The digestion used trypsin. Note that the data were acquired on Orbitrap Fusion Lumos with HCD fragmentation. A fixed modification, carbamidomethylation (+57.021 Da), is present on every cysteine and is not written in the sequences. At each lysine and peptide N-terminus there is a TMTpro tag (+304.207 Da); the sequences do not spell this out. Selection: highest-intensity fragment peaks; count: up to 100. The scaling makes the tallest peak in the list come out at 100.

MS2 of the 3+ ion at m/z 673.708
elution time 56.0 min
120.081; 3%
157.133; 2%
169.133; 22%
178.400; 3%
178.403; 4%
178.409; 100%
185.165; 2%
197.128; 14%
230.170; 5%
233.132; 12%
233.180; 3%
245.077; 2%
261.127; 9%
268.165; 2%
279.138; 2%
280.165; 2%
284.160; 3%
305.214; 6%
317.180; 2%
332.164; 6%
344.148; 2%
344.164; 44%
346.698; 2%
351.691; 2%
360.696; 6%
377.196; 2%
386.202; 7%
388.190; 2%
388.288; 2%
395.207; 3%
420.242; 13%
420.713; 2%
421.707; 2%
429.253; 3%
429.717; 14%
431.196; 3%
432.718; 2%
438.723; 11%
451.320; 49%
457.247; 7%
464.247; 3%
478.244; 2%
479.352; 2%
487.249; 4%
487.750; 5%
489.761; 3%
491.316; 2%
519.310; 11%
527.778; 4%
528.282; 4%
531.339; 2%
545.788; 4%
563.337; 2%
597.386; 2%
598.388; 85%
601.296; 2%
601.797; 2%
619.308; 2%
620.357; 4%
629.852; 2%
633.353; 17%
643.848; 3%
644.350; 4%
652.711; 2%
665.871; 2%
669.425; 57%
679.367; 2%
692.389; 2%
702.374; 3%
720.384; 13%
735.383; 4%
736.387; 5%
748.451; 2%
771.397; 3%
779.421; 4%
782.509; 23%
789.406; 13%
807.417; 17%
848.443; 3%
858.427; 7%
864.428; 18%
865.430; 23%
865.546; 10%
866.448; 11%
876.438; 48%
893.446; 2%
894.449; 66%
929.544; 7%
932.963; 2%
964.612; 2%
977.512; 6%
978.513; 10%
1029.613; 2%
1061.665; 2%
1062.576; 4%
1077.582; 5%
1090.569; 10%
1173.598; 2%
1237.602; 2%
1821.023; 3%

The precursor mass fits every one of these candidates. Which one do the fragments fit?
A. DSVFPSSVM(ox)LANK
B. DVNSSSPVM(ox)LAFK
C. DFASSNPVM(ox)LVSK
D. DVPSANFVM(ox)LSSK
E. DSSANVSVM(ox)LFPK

B, DVNSSSPVM(ox)LAFK. The counts of b and y ions that match are 2 for A, 14 for B, 2 for C, 4 for D and 2 for E.

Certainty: 0.99
Peak annotations: [(120.081, "immonium F"), (169.133, "int. PV-CO"), (197.128, "int. PV"), (233.132, "int. M(ox)L-CO"), (261.127, "int. M(ox)L"), (284.160, "int. SPV"), (305.214, "tag ion"), (332.164, "int. M(ox)LA"), (344.164, "int. PVM(ox)"), (420.242, "b1"), (431.196, "int. SPVM(ox)"), (451.320, "y1"), (457.247, "int. PVM(ox)L"), (491.316, "a2"), (519.310, "b2"), (528.282, "int. PVM(ox)LA"), (531.339, "y7-CH4SO^2"), (563.337, "y7^2"), (598.388, "y2"), (633.353, "b3"), (669.425, "y3"), (692.389, "a4"), (702.374, "b4-H2O"), (720.384, "b4"), (779.421, "a5"), (782.509, "y4"), (789.406, "b5-H2O"), (807.417, "b5"), (865.546, "y5-CH4SO"), (866.448, "a6"), (876.438, "b6-H2O"), (894.449, "b6"), (929.544, "y5"), (964.612, "y6-CH4SO"), (1061.665, "y7-CH4SO"), (1062.576, "a8"), (1090.569, "b8"), (1237.602, "b9")]